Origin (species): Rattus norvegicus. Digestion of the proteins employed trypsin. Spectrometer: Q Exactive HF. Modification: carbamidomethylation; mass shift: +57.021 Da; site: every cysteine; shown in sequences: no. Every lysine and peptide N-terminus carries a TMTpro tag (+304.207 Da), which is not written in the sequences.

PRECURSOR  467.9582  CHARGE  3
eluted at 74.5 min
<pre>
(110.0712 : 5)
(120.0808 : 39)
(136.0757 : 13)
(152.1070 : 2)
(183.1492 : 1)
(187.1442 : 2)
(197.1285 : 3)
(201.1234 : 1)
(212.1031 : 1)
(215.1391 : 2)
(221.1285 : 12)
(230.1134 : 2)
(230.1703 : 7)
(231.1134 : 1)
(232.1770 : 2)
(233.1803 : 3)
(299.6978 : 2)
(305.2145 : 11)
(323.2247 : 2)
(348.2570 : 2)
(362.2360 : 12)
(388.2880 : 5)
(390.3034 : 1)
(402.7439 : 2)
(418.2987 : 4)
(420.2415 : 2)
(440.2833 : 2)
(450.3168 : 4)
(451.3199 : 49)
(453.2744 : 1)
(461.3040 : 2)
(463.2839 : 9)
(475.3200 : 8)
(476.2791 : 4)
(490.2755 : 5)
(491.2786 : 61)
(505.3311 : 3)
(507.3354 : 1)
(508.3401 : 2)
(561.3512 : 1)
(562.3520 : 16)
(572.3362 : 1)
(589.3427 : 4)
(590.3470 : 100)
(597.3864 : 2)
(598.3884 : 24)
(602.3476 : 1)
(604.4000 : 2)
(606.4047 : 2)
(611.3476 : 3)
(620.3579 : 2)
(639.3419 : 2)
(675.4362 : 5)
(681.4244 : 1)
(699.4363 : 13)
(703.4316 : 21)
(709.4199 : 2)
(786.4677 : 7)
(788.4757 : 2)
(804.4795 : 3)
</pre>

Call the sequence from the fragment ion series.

Precursor: m/z 467.9582; charge: 3+; neutral mass: 1400.853 Da.

From the C-terminus, the y series, with water plus one proton (19.018) as its origin:
y1 451.3199: +432.3021 = K(+304.21)
y2 598.3884: +147.0685 = F
y3 699.4363: +101.0479 = T
Between the last y ion and the whole peptide (MH+): 702.42 = unidentified residues

b series, N-terminal residue first, counted from a proton (1.007):
b1 362.2360: +361.2287 = G with the terminal +304.21
b2 491.2786: +129.0426 = E
b3 590.3470: +99.0684 = V
b4 703.4316: +113.0846 = L/I
b5 804.4795: +101.0479 = T
MH+ less water exceeds the last b ion by 579.37, corresponding to possibly F + K(+304.21) (order not shown)

Record: peptide GEVLTFK, matched; mass 1400.852 Da, calculated. The mass differences alone cannot distinguish L from I.

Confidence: 99%
Matched peaks: 451.32: y(1) | 598.39: y(2) | 299.70: y(2) 2+ | 699.44: y(3) | 362.24: b(1) | 491.28: b(2) | 590.35: b(3) | 703.43: b(4) | 804.48: b(5) | 681.42: y(3)-H2O | 572.34: b(3)-H2O | 786.47: b(5)-H2O | 463.28: a(2) | 562.35: a(3) | 675.44: a(4) | 187.14: int LT-CO | 197.13: int LT-H2O | 215.14: int LT | 120.08: imm F | 305.21: intact tag